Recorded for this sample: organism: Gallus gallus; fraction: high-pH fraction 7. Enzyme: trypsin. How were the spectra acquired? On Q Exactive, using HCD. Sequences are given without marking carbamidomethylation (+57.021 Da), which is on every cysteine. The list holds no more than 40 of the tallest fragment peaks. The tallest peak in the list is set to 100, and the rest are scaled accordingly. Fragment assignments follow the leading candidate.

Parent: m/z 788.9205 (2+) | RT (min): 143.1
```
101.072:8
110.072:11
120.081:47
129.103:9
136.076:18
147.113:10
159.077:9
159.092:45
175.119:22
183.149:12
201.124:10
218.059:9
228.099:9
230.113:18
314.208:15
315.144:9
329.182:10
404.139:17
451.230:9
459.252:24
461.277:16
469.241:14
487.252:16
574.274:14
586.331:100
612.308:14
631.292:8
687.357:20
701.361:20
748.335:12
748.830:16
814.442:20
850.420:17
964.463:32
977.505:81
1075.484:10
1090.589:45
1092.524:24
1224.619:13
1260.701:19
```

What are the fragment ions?
136.08: immonium Y, 159.08: b2, 175.12: y1, 228.10: b3-H2O, 329.18: internal SAGL, 469.24: b6-H2O, 487.25: b6, 586.33: y5, 701.36: y6, 814.44: y7, 977.51: y8, 1090.59: y9, 1260.70: y11

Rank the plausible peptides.
#1 ASSAGLIYIDPSNLR, high

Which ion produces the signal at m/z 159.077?
The peak at m/z 159.077 is b2: the first 2 residues (AS), charge 1+.